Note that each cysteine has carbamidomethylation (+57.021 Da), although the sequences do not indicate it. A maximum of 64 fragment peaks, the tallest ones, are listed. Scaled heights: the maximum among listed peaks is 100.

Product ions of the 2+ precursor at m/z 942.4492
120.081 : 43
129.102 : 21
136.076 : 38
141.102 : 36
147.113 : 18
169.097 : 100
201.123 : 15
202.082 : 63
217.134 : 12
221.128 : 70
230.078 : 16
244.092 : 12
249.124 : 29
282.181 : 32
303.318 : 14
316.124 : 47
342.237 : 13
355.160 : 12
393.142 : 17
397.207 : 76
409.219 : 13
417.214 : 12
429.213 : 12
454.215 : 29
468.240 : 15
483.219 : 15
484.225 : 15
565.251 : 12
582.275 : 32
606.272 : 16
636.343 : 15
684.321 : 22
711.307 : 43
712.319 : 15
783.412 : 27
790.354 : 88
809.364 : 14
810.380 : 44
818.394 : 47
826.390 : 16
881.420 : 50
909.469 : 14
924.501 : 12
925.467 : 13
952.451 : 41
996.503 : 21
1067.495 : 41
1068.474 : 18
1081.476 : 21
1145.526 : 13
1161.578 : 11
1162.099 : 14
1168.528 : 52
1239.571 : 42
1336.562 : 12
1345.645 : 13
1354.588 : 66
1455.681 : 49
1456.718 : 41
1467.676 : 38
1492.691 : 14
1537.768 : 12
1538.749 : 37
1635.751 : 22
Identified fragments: {"120.081": "immonium F", "129.102": "y_1-H2O", "141.102": "internal-PA-CO", "147.113": "y_1", "169.097": "internal-PA", "221.128": "a_2", "249.124": "b_2", "282.181": "internal-PAL", "397.207": "internal-PALD", "417.214": "b_4", "454.215": "y_3", "565.251": "y_4-NH3", "582.275": "y_4", "711.307": "y_5", "810.380": "y_6", "818.394": "y_15++", "881.420": "y_7", "952.451": "y_8", "1067.495": "y_9", "1168.528": "y_10", "1239.571": "y_11", "1336.562": "y_12-H2O", "1354.588": "y_12", "1467.676": "y_13", "1635.751": "y_15"}
Top candidate: TFPALDATDAAVEQCFK
Probability: 99%
Runners-up: none found
Calculated monoisotopic mass: 1882.8771 Da
Precursor error: +3.6 ppm
Share of listed intensity explained: 54%
Observed mass: 1882.884 Da
Order not shown by the fragments: T1-F2, P3-A4, C15-F16

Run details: Digestion of the proteins employed trypsin. Fragmentation method: HCD.